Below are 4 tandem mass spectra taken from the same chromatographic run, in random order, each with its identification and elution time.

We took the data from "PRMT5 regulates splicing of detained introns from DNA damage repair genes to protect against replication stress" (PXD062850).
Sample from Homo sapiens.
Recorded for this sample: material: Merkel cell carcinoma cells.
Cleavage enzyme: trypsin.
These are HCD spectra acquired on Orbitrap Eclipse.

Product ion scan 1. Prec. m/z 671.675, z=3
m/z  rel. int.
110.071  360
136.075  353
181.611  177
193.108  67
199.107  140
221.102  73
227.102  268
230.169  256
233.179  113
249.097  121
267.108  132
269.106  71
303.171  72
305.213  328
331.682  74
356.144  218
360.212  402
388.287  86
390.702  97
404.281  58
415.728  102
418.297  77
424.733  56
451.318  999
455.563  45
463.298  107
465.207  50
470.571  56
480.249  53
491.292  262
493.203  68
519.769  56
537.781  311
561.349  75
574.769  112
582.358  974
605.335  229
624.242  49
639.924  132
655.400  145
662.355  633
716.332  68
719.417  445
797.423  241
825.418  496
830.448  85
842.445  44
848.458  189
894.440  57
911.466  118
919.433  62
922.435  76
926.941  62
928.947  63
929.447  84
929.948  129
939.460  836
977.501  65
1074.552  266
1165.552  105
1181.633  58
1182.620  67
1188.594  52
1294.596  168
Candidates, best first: {"[+304.2071]-WNGYNPEEHMK[+304.2071]": "99%"}
Fragment ions: 451.318: y_1 | 582.358: y_2 | 939.460: b_5 | 662.355: b_3 | 825.418: b_4 | 719.417: y_3 | 360.212: y_3^2 | 110.071: imm. H | 136.075: imm. Y | 305.213: whole tag | 537.781: y_6^2 | 227.102: int PE | 1074.552: y_6 | 491.292: b_1 | 797.423: a_4 | 605.335: b_2 | 356.144: int PEE | 848.458: y_4 | 1294.596: b_8 | 199.107: int PE-CO | 267.108: int EH | 249.097: int EH-H2O | 911.466: a_5 | 463.298: a_1 | 1165.552: b_7 | 415.728: y_4-H2O^2 | 830.448: y_4-H2O | 922.435: b_5-NH3 | 269.106: int HM | 493.203: int PEEH | 716.332: b_9^2 | 977.501: y_5 | 424.733: y_4^2 | 480.249: y_5-H2O^2 | 1188.594: y_7 | 624.242: int PEEHM
Recorded at 18.2 min

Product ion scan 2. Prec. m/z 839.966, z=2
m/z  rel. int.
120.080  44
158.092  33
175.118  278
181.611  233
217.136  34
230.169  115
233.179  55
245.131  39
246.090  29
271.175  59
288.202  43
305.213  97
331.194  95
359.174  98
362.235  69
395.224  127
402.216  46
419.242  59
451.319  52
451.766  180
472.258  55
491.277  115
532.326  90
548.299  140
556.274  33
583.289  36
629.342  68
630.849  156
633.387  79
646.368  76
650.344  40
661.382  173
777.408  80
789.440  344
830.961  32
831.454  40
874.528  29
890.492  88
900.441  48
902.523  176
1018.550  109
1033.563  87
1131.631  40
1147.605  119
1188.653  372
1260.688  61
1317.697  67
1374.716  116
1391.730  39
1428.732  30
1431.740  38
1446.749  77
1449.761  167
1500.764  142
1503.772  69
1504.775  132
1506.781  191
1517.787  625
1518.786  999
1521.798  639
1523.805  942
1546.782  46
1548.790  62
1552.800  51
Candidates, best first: {"[+304.2071]-GEGLQLMNLMLR": "99%"}
Fragment ions: 1188.653: y_10 | 789.440: b_5 | 175.118: y_1 | 902.523: b_6 | 661.382: b_4 | 548.299: b_3 | 1147.605: b_8 | 491.277: b_2 | 1018.550: y_8 | 359.174: int LMN | 305.213: whole tag | 532.326: y_4 | 890.492: y_7 | 1033.563: b_7 | 777.408: y_6 | 633.387: a_4 | 646.368: y_5 | 362.235: b_1 | 629.342: y_5-NH3 | 1317.697: y_11 | 1260.688: b_9 | 419.242: y_3 | 271.175: y_2-NH3 | 472.258: int LMNL | 402.216: y_3-NH3 | 288.202: y_2 | 1131.631: y_9 | 650.344: y_11-H2O^2 | 831.454: p-NH3^2 | 1391.730: b_10 | 158.092: y_1-NH3 | 830.961: p-H2O^2 | 874.528: a_6
Recorded at 76.6 min

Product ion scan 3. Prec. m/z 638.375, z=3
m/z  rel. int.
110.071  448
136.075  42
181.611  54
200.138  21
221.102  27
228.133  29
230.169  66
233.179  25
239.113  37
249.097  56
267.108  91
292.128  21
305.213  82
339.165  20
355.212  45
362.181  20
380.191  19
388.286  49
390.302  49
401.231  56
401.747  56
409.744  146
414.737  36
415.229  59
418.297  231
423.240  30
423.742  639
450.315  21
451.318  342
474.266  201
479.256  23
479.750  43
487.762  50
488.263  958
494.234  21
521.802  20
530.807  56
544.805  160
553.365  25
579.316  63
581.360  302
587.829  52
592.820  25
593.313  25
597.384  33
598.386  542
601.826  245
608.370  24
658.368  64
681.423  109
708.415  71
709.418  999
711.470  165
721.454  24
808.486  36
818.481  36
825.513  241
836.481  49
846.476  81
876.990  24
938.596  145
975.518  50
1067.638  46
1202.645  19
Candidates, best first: {"[+304.2071]-LYQHEINLFK[+304.2071]": "99%"}
Fragment ions: 709.418: b_3 | 488.263: b_5^2 | 423.742: b_4^2 | 598.386: y_2 | 110.071: imm. H | 451.318: y_1 | 581.360: b_2 | 601.826: b_7^2 | 825.513: y_4 | 418.297: b_1 | 711.470: y_3 | 544.805: b_6^2 | 938.596: y_5 | 681.423: a_3 | 267.108: int HE | 305.213: whole tag | 846.476: b_4 | 658.368: b_8^2 | 415.229: b_4-NH3^2 | 249.097: int HE-H2O | 975.518: b_5 | 390.302: a_1 | 1067.638: y_6 | 479.750: b_5-NH3^2 | 136.075: imm. Y | 239.113: int HE-CO | 808.486: y_4-NH3 | 818.481: a_4 | 414.737: b_4-H2O^2 | 228.133: int IN | 592.820: b_7-H2O^2 | 593.313: b_7-NH3^2 | 553.365: a_2 | 479.256: b_5-H2O^2 | 494.234: int HEIN | 292.128: int YQ | 200.138: int IN-CO | 362.181: int HEI-H2O | 380.191: int HEI | 1202.645: b_7
Recorded at 44.7 min

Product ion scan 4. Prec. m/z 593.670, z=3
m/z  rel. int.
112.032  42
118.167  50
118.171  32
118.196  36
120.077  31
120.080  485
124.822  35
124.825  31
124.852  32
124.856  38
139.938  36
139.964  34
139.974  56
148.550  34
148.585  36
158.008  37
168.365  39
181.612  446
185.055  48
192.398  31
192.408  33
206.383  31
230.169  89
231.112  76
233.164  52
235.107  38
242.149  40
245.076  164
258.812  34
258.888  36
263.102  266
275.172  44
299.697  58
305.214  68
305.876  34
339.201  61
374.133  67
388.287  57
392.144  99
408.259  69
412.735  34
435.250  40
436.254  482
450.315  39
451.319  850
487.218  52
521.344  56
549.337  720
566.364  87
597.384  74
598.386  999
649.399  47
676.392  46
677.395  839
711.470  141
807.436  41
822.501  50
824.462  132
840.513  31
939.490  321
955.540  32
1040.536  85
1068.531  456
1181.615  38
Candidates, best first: {"[+304.2071]-MLQFDELFK[+304.2071]": "99%"}
Fragment ions: 598.386: y_2 | 451.319: y_1 | 677.395: b_3 | 549.337: b_2 | 120.080: imm. F | 436.254: b_1 | 1068.531: b_6 | 939.490: b_5 | 263.102: int FD | 245.076: int DE | 711.470: y_3 | 824.462: b_4 | 392.144: int FDE | 1040.536: a_6 | 408.259: a_1 | 305.214: whole tag | 374.133: int FDE-H2O | 299.697: y_2^2 | 521.344: a_2 | 822.501: y_4-H2O | 649.399: a_3 | 807.436: b_4-NH3 | 242.149: int LQ | 1181.615: b_7 | 235.107: int FD-CO | 955.540: y_5 | 840.513: y_4
Recorded at 81.2 min